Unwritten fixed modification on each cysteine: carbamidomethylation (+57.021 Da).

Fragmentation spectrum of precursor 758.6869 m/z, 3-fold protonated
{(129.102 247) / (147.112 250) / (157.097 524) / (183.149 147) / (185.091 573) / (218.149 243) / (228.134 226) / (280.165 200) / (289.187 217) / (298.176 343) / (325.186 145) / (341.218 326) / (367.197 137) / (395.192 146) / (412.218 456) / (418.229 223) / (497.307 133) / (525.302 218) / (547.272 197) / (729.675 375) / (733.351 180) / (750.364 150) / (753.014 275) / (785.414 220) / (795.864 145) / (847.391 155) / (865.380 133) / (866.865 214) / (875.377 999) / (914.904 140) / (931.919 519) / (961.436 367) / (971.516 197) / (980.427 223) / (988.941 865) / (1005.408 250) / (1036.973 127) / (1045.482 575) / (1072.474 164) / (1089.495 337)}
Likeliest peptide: SPLNICEENKQNNWEEAAK, 99%
Mods: only the fixed ones; Formula: C95H148N28O35S; Explained intensity: 87%; From protein: Krev interaction trapped protein 1 (KRIT1, O00522); Taxon: Homo sapiens; Precursor neutral mass: 2273.039 Da; Residues whose order the peaks leave open: C6-K10
Explained peaks: 875.377 is y14++, 988.941 is y16++, 1045.482 is y17++, 185.091 is b2+, 157.097 is a2+, 931.919 is y15++, 412.218 is b4+, 729.675 is y18+++, 961.436 is y8+, 298.176 is b3+, 1089.495 is y9+, 341.218 is internal LNI, 753.014 is prec-NH3+++, 147.112 is y1+, 129.102 is y1-H2O+, 218.149 is y2+, 228.134 is internal LN, 980.427 is y16-NH3++, 418.229 is y4+, 525.302 is b5+, 289.187 is y3+, 866.865 is y14-NH3++, 280.165 is b3-H2O+, 547.272 is y5+, 733.351 is y6+, 1072.474 is y9-NH3+, 847.391 is y7+, 395.192 is b4-NH3+, 325.186 is internal PLN, 497.307 is a5+, 1036.973 is y17-NH3++

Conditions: The sample derives from Homo sapiens. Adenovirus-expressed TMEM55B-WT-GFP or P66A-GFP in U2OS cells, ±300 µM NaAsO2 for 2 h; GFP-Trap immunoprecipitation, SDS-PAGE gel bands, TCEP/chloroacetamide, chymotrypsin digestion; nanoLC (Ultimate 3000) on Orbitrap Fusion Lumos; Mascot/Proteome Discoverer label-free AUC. Sample details: strain: U2OS; material: cells; genotype: overexpression of TMEM55B-GFP; extract: GFP immunoprecipitation, gel bands. Fragment spectra were generated by HCD and measured on Orbitrap Fusion Lumos.